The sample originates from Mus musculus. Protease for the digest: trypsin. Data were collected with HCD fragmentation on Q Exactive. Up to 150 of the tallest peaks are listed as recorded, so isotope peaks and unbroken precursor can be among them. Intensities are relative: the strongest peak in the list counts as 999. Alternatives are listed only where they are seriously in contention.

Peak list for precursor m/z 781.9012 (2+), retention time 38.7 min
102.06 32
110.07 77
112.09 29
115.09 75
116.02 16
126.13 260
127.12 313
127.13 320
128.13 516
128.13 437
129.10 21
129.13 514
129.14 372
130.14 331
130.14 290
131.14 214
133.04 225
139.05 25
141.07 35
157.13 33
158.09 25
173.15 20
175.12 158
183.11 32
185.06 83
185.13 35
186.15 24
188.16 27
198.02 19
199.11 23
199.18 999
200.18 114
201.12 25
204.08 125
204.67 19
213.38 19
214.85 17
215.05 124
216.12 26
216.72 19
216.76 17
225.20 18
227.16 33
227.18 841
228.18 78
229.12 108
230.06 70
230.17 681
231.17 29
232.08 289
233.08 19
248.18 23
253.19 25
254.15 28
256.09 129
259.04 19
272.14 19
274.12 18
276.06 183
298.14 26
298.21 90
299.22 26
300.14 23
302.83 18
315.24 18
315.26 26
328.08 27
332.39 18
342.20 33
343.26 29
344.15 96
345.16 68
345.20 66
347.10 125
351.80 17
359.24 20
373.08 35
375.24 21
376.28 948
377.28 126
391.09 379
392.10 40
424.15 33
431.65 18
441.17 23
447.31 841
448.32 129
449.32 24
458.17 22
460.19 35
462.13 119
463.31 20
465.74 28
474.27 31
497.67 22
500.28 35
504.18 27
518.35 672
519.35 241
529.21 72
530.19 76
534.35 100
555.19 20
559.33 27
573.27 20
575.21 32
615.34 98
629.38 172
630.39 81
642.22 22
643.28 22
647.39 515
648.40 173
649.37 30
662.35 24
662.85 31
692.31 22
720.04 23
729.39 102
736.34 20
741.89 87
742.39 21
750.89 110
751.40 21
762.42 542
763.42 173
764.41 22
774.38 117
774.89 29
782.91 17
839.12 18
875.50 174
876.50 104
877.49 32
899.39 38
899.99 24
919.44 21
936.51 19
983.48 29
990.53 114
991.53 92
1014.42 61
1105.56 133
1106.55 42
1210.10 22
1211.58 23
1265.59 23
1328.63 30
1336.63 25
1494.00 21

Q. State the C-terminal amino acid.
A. Residue: lysine (K).

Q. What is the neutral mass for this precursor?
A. That works out to 1561.788 Da: (m/z − 1.00728) × 2.

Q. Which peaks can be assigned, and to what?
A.
376.28,y1
447.31,y2
518.35,y3
647.39,y4
762.42,y5
875.50,y6
990.53,y7
1105.56,y8
1265.59,y9
1336.63,y10
227.18,b2
298.21,b3
573.27,b5
629.38,y4-H2O
199.18,a2
157.13,int. LA-CO
185.13,int. LA
201.12,int. DL-CO
204.08,int. AC(cam)-CO
229.12,int. DL
232.08,int. AC(cam)
276.06,int. C(cam)D
344.15,int. DDL
345.16,int. LAC(cam)
347.10,int. AC(cam)D
391.09,int. C(cam)DD
460.19,int. LAC(cam)D
462.13,int. AC(cam)DD
504.18,int. C(cam)DDL
102.06,immonium E
133.04,immonium C(cam)
230.17,intact tag
126.13,reporter
127.12,reporter
127.13,reporter
128.13,reporter
128.13,reporter
129.13,reporter
129.14,reporter
130.14,reporter
130.14,reporter
131.14,reporter
200.18,a2 M+1
228.18,b2 M+1
231.17,intact tag M+1
233.08,int. AC(cam) M+1
299.22,b3 M+1
377.28,y1 M+1
392.10,int. C(cam)DD M+1
448.32,y2 M+1
449.32,y2 M+2
519.35,y3 M+1
630.39,y4-H2O M+1
648.40,y4 M+1
763.42,y5 M+1
876.50,y6 M+1
991.53,y7 M+1
1106.55,y8 M+1

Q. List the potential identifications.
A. ILAC(cam)DDLDEAAK(tmt) [99%]

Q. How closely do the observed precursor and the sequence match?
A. The m/z should be 781.9003 in theory, so the error is +1.1 ppm.

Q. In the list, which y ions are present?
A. y1, y2, y3, y4, y5, y6, y7, y8, y9 and y10.